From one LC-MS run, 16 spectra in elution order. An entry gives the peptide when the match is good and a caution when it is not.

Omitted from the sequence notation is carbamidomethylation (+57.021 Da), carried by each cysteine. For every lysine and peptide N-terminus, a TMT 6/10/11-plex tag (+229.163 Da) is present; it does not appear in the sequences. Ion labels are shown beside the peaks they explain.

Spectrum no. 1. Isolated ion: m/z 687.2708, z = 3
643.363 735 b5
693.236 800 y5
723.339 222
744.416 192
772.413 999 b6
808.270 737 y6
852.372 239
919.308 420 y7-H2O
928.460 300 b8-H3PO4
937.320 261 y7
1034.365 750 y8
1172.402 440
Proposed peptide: ASSPAESS[Phospho]PEDSGY[Phospho]MR
Conf.: likely
Not ruled out: ASSPAES[Phospho]SPEDSGY[Phospho]MR - long shot; ASS[Phospho]PAESSPEDSGY[Phospho]MR - long shot

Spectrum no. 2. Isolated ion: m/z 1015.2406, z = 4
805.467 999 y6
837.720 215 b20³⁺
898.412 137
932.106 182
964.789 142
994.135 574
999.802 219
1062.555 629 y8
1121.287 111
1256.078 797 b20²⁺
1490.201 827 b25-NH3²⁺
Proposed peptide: Y[Phospho]RPENTPEPVSTSVSHYGAEPTTVSPCPSSSAK
Conf.: long shot
Not ruled out: YRPENTPEPVSTSVSHY[Phospho]GAEPTTVSPCPSSSAK - long shot; YRPENT[Phospho]PEPVSTSVSHYGAEPTTVSPCPSSSAK - long shot

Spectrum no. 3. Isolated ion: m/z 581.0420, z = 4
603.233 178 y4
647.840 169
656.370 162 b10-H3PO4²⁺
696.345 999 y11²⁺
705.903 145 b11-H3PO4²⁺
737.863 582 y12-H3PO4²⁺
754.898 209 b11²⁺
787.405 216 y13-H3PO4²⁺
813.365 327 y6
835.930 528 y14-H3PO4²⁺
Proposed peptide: HVSPVT[Phospho]PPREVPIY[Phospho]ANR
Conf.: very likely
Not ruled out: HVS[Phospho]PVTPPREVPIY[Phospho]ANR - long shot
Mass error: +2.4 ppm; Explained intensity: 95%

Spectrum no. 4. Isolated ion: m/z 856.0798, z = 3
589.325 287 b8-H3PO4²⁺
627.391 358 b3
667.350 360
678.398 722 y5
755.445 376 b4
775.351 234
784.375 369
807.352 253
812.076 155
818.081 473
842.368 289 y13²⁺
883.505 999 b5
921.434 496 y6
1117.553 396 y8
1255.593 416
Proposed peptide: FIHQQPQS[Phospho]SSPVY[Phospho]GSSAK
Conf.: toss-up
Not ruled out: FIHQQPQSSS[Phospho]PVY[Phospho]GSSAK - long shot; FIHQQPQSS[Phospho]SPVY[Phospho]GSSAK - long shot

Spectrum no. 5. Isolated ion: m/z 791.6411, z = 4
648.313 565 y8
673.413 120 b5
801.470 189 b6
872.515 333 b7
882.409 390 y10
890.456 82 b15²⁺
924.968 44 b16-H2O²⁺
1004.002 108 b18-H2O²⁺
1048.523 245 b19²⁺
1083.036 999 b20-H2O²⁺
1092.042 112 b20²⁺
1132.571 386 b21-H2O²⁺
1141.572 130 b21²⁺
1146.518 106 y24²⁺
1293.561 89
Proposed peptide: SLGSVQAPSY[Phospho]GARPVSSAASVYAGAGGSGSR
Conf.: very likely
Mass error: +1.7 ppm; Explained intensity: 98%

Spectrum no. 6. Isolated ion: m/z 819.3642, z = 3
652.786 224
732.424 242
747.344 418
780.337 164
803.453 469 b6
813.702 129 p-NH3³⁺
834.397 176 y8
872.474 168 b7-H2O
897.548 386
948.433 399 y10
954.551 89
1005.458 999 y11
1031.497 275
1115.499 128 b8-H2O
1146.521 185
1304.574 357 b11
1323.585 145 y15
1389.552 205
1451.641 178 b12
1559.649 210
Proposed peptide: LQSSSASY[Phospho]GGGFGGGSCQLGGGR
Conf.: likely
Not ruled out: LQSSSAS[Phospho]YGGGFGGGSCQLGGGR - long shot

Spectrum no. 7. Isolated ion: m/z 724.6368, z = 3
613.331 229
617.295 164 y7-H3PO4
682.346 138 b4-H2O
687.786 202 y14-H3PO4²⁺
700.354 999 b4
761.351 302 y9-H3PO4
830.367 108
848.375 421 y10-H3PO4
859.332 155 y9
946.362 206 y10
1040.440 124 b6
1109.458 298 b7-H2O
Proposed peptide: GYYSPY[Phospho]SVSGSGST[Phospho]AGSR
Conf.: long shot
Not ruled out: GYYSPY[Phospho]SVSGSGSTAGS[Phospho]R - long shot; GYYSPY[Phospho]SVSGSGS[Phospho]TAGSR - long shot

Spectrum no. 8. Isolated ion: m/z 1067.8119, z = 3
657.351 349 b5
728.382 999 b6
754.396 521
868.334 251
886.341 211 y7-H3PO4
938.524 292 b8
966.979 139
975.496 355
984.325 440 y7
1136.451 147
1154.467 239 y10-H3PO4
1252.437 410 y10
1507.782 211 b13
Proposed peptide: GNQGAAPIQNQQAWQQPGNPY[Phospho]SS[Phospho]SQR
Conf.: long shot
Not ruled out: GNQGAAPIQNQQAWQQPGNPY[Phospho]S[Phospho]SSQR - long shot; GNQGAAPIQNQQAWQQPGNPY[Phospho]SSS[Phospho]QR - long shot; GNQGAAPIQNQQAWQQPGNPYS[Phospho]S[Phospho]SQR - long shot

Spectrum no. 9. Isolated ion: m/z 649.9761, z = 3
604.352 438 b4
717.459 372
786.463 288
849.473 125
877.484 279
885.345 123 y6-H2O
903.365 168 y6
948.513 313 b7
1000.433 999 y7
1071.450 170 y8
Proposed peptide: SVTSLCAPEY[Phospho]ENIR
Conf.: very likely
Mass error: +2.7 ppm; Explained intensity: 67%

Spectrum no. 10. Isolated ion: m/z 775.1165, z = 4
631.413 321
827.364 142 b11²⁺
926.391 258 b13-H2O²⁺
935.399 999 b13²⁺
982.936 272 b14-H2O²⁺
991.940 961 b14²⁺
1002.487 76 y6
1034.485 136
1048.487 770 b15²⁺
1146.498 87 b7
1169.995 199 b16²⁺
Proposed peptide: NTDY[Phospho]TELHQQNTDLIY[Phospho]QTGPK
Conf.: very likely
Mass error: +3.9 ppm; Explained intensity: 89%

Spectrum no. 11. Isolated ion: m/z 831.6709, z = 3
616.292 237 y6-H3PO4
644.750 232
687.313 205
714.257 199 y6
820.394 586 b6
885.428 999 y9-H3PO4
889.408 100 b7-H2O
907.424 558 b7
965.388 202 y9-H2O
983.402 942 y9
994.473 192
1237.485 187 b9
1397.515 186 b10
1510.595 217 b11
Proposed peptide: TASDTDSSY[Phospho]CIPTAGMS[Phospho]PSR
Conf.: likely
Not ruled out: TASDTDSSY[Phospho]CIPTAGMSPS[Phospho]R - long shot

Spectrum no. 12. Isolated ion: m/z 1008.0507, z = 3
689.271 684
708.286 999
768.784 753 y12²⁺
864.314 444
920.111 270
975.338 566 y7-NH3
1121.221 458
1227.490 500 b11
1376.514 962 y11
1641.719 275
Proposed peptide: DGGGPGGDY[Phospho]AAMGACPASEQGY[Phospho]EEMR
Conf.: toss-up

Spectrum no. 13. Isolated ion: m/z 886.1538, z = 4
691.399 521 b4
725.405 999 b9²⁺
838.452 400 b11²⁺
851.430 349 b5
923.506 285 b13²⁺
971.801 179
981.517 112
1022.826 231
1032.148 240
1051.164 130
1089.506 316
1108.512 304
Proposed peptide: QVAYCPSGKPEGLNYACLTHSGY[Phospho]GDGSD
Conf.: long shot
Not ruled out: QVAYCPSGKPEGLNY[Phospho]ACLTHSGYGDGSD - long shot

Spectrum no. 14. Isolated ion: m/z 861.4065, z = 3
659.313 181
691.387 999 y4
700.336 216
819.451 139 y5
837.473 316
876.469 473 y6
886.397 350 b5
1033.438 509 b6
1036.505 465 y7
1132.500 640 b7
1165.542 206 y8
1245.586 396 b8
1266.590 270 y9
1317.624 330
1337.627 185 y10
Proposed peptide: EGLNY[Phospho]M[Oxidation]VLATECGQGEEK
Conf.: near certain
Mass error: +5.0 ppm; Explained intensity: 82%

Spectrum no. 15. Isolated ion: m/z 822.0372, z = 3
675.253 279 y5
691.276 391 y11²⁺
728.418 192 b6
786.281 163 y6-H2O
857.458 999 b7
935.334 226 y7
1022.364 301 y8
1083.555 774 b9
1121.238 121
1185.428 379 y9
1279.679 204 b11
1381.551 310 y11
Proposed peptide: GPVSGTEPEPVYSMEAADY[Phospho]R
Conf.: very likely
Mass error: +1.2 ppm; Explained intensity: 97%

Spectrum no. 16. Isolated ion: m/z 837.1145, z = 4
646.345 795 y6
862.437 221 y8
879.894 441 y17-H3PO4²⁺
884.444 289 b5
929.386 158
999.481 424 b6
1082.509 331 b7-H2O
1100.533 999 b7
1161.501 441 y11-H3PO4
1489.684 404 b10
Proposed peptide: GIQLY[Phospho]DTPYEPEGQSVDS[Phospho]DSESTVSPR
Conf.: very likely
Mass error: +2.2 ppm; Explained intensity: 96%

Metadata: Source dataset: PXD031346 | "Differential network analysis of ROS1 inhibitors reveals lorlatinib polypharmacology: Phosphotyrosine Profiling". The biological material was derived from Homo sapiens. The study compares four ROS1 tyrosine kinase inhibitors in a ROS1-fusion-positive lung cancer cell line to explain why lorlatinib is more potent in cells. Cells were treated for 3 h with 100 nM of each inhibitor or DMSO, and phosphotyrosine peptides from all conditions were multiplexed with TMT 11-plex labels for quantitative phosphoproteomics and differential network analysis. The sample: strain: CUTO28; material: cells; health: ROS1-fusion-positive lung cancer; extract: phosphotyrosine peptides (immunoaffinity and IMAC enrichment); multiplexed conditions: four ROS1 inhibitors (including lorlatinib) and vehicle (DMSO), plus DMSO calibrator channel. Digest: trypsin. Spectra from Q Exactive.